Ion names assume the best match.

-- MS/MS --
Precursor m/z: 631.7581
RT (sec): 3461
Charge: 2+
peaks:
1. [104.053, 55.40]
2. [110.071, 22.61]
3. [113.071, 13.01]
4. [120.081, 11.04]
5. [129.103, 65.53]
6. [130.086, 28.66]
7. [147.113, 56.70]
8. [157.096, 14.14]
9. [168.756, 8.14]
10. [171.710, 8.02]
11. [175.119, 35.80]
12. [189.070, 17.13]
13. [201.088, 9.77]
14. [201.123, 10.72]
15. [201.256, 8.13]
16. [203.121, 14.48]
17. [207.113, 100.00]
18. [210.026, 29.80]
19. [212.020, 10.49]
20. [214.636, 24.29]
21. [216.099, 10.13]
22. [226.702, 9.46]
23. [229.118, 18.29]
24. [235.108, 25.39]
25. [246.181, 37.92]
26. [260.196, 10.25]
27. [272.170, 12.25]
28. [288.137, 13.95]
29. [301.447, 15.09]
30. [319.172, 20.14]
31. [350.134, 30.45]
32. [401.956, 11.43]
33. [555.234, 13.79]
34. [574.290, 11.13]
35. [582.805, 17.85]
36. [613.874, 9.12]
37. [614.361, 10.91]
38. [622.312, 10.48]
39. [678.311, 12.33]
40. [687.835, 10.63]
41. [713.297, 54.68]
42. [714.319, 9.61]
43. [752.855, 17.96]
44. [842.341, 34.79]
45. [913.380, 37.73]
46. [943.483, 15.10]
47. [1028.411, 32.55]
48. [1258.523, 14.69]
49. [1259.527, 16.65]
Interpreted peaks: F immonium 120.081, y1 175.119, a2 207.113, int(GTG) 216.099, b2 235.108, b3 350.134, y4 555.234, y6 713.297, y7 842.341, y8 913.380, y9 1028.411
Proposed sequence: SFDAEGTGYC[Carbamidomethyl]R (high)
PTMs: carbamidomethylation on C10
Chemical formula: C52H75N15O20S
Monoisotopic mass: 1261.5034 Da
Precursor mass error: -1.3 ppm
Bonds covered: 6 of 10
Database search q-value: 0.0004
Order taken from the database: S1-F2, G6-T7, G8-C10

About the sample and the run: The sample analysed here came from Sus scrofa domesticus. Proteins were subjected to digestion with trypsin. Mass spectrometer: Q Exactive HF. Fragmentation method: HCD.